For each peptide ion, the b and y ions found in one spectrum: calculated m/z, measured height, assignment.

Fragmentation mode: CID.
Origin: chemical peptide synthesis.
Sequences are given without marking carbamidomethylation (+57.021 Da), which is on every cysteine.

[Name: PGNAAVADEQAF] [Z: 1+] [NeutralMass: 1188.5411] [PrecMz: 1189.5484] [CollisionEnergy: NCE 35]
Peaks
411.199 [11%] (b(5)+)
494.225 [2%] (y(4)+)
510.267 [17%] (b(6)+)
581.304 [17%] (b(7)+)
609.251 [1%] (y(5)+)
680.289 [3%] (y(6)+)
696.331 [63%] (b(8)+)
779.357 [12%] (y(7)+)
825.374 [30%] (b(9)+)
850.394 [9%] (y(8)+)
953.432 [46%] (b(10)+)
1024.469 [100%] (b(11)+)

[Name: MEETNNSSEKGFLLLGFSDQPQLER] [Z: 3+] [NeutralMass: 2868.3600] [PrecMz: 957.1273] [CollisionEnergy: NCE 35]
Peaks
304.162 [4%] (y(2)+)
390.133 [4%] (b(3)+)
417.246 [4%] (y(3)+)
443.225 [4%] (y(7)++)
486.741 [5%] (y(8)++)
491.181 [4%] (b(4)+)
545.304 [5%] (y(4)+)
560.275 [5%] (y(9)++)
588.786 [9%] (y(10)++)
604.248 [15%] (b(11)++)
605.224 [4%] (b(5)+)
642.357 [93%] (y(5)+)
645.328 [13%] (y(11)++)
677.783 [5%] (b(12)++)
701.870 [9%] (y(12)++)
719.266 [5%] (b(6)+)
734.325 [13%] (b(13)++)
758.412 [5%] (y(13)++)
770.416 [35%] (y(6)+)
790.867 [24%] (b(14)++)
806.299 [9%] (b(7)+)
831.946 [4%] (y(14)++)
847.409 [44%] (b(15)++)
860.457 [15%] (y(15)++)
875.919 [38%] (b(16)++)
885.442 [55%] (y(7)+)
893.331 [38%] (b(8)+)
924.504 [40%] (y(16)++)
972.474 [42%] (y(8)+)
989.026 [7%] (y(17)++)
992.970 [13%] (b(18)++)
1022.373 [5%] (b(9)+)
1032.542 [9%] (y(18)++)
1050.483 [29%] (b(19)++)
1076.058 [11%] (y(19)++)
1114.512 [85%] (b(20)++)
1119.543 [45%] (y(9)+)
1133.079 [4%] (y(20)++)
1150.468 [7%] (b(10)+)
1163.039 [7%] (b(21)++)
1176.564 [100%] (y(10)+)
1207.490 [4%] (b(11)+)
1227.068 [7%] (b(22)++)
1240.624 [9%] (y(22)++)
1283.610 [16%] (b(23)++)
1289.648 [24%] (y(11)+)
1305.146 [11%] (y(23)++)
1348.131 [27%] (b(24)++)
1354.558 [4%] (b(12)+)
1369.667 [4%] (y(24)++)
1402.733 [4%] (y(12)+)
1467.642 [5%] (b(13)+)
1515.817 [4%] (y(13)+)
1580.726 [9%] (b(14)+)
1693.810 [4%] (b(15)+)
1750.832 [2%] (b(16)+)

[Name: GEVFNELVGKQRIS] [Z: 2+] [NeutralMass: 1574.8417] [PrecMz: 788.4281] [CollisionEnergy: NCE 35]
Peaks
286.140 [4%] (b(3)+)
375.235 [10%] (y(3)+)
433.208 [1%] (b(4)+)
450.785 [1%] (y(8)++)
503.294 [26%] (y(4)+)
515.306 [2%] (y(9)++)
537.285 [4%] (b(10)++)
547.251 [1%] (b(5)+)
572.328 [9%] (y(10)++)
601.314 [2%] (b(11)++)
631.389 [15%] (y(5)+)
645.862 [28%] (y(11)++)
676.294 [6%] (b(6)+)
679.365 [80%] (b(12)++)
688.410 [100%] (y(6)+)
695.396 [45%] (y(12)++)
735.907 [54%] (b(13)++)
759.917 [2%] (y(13)++)
888.446 [10%] (b(8)+)
900.562 [33%] (y(8)+)
945.468 [3%] (b(9)+)
1029.605 [18%] (y(9)+)
1073.563 [3%] (b(10)+)
1143.648 [18%] (y(10)+)
1201.621 [6%] (b(11)+)
1290.716 [10%] (y(11)+)
1389.785 [1%] (y(12)+)

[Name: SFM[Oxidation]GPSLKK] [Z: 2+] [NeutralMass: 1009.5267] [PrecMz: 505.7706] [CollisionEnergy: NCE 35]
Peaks
147.113 [4%] (y(1)+)
235.108 [18%] (b(2)+)
275.208 [8%] (y(2)+)
382.143 [8%] (b(3)+)
388.292 [3%] (y(3)+)
388.720 [78%] (y(7)++)
432.718 [1%] (b(8)++)
439.165 [5%] (b(4)+)
462.255 [23%] (y(8)++)
475.324 [7%] (y(4)+)
572.377 [21%] (y(5)+)
623.249 [2%] (b(6)+)
629.398 [100%] (y(6)+)
736.333 [10%] (b(7)+)
776.433 [71%] (y(7)+)
864.428 [8%] (b(8)+)

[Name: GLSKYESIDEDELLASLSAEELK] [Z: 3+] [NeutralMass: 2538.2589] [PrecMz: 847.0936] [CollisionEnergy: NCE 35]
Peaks
260.197 [3%] (y(2)+)
386.240 [3%] (b(4)+)
389.239 [14%] (y(3)+)
518.282 [27%] (y(4)+)
530.798 [1%] (y(10)++)
549.303 [1%] (b(5)+)
587.340 [3%] (y(11)++)
589.319 [61%] (y(5)+)
619.283 [2%] (b(11)++)
651.861 [1%] (y(12)++)
676.351 [100%] (y(6)+)
678.346 [9%] (b(6)+)
683.804 [5%] (b(12)++)
709.375 [2%] (y(13)++)
740.346 [22%] (b(13)++)
765.378 [4%] (b(7)+)
773.896 [4%] (y(14)++)
789.435 [42%] (y(7)+)
796.888 [28%] (b(14)++)
831.409 [5%] (y(15)++)
832.407 [34%] (b(15)++)
876.467 [80%] (y(8)+)
878.462 [16%] (b(8)+)
887.951 [3%] (y(16)++)
931.467 [6%] (y(17)++)
932.465 [23%] (b(17)++)
947.504 [59%] (y(9)+)
975.981 [44%] (b(18)++)
993.489 [14%] (b(9)+)
995.989 [1%] (y(18)++)
1011.499 [14%] (b(19)++)
1060.589 [26%] (y(10)+)
1076.021 [43%] (b(20)++)
1077.520 [14%] (y(19)++)
1122.531 [5%] (b(10)+)
1140.542 [23%] (b(21)++)
1141.568 [13%] (y(20)++)
1173.672 [3%] (y(11)+)
1185.084 [1%] (y(21)++)
1197.084 [40%] (b(22)++)
1237.558 [2%] (b(11)+)
1302.715 [1%] (y(12)+)
1366.601 [3%] (b(12)+)
1479.685 [3%] (b(13)+)
1592.769 [2%] (b(14)+)

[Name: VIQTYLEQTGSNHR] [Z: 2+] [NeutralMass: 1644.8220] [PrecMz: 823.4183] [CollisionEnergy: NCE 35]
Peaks
312.178 [7%] (y(2)+)
341.218 [7%] (b(3)+)
426.221 [8%] (y(3)+)
442.266 [7%] (b(4)+)
513.253 [17%] (y(4)+)
521.257 [2%] (y(9)++)
570.274 [51%] (y(5)+)
602.789 [8%] (y(10)++)
605.329 [9%] (b(5)+)
653.313 [26%] (y(11)++)
671.322 [54%] (y(6)+)
717.342 [58%] (y(12)++)
718.413 [13%] (b(6)+)
736.362 [2%] (b(13)++)
773.884 [18%] (y(13)++)
799.381 [58%] (y(7)+)
847.456 [11%] (b(7)+)
928.423 [89%] (y(8)+)
975.515 [6%] (b(8)+)
1041.507 [100%] (y(9)+)
1076.562 [10%] (b(9)+)
1133.584 [2%] (b(10)+)
1204.571 [39%] (y(10)+)
1220.616 [2%] (b(11)+)
1305.618 [33%] (y(11)+)
1433.677 [8%] (y(12)+)
1471.718 [9%] (b(13)+)

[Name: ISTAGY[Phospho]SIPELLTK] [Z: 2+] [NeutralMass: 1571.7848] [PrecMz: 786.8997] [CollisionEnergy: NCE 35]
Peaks
248.160 [4%] (y(2)+)
361.245 [6%] (y(3)+)
373.208 [2%] (b(4)+)
430.230 [1%] (b(5)+)
474.329 [6%] (y(4)+)
572.289 [2%] (y(9)++)
600.799 [5%] (y(10)++)
603.371 [2%] (y(5)+)
636.318 [9%] (y(11)++)
673.259 [8%] (b(6)+)
686.842 [30%] (y(12)++)
700.424 [100%] (y(6)+)
730.358 [8%] (y(13)++)
760.291 [8%] (b(7)+)
813.508 [11%] (y(7)+)
873.375 [16%] (b(8)+)
900.540 [19%] (y(8)+)
1099.471 [3%] (b(10)+)
1143.570 [10%] (y(9)+)
1200.591 [32%] (y(10)+)
1212.555 [4%] (b(11)+)
1271.628 [8%] (y(11)+)
1325.639 [4%] (b(12)+)
1372.676 [2%] (y(12)+)
1426.687 [1%] (b(13)+)

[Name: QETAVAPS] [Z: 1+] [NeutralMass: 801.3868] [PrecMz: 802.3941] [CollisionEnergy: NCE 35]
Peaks
258.108 [1%] (b(2)+)
274.140 [1%] (y(3)+)
359.156 [1%] (b(3)+)
373.208 [2%] (y(4)+)
430.193 [4%] (b(4)+)
444.245 [2%] (y(5)+)
529.262 [29%] (b(5)+)
545.293 [3%] (y(6)+)
600.299 [100%] (b(6)+)
697.352 [2%] (b(7)+)

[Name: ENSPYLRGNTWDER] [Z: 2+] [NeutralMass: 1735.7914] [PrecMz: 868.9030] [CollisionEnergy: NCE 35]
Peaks
304.162 [39%] (y(2)+)
419.188 [2%] (y(3)+)
573.786 [2%] (y(9)++)
605.268 [2%] (y(4)+)
704.325 [5%] (b(6)+)
706.315 [2%] (y(5)+)
747.360 [4%] (y(12)++)
781.847 [2%] (b(13)++)
804.382 [27%] (y(13)++)
820.358 [4%] (y(6)+)
860.426 [100%] (b(7)+)
877.380 [6%] (y(7)+)
1031.490 [2%] (b(9)+)
1318.617 [2%] (b(11)+)
1433.644 [63%] (b(12)+)
1562.687 [6%] (b(13)+)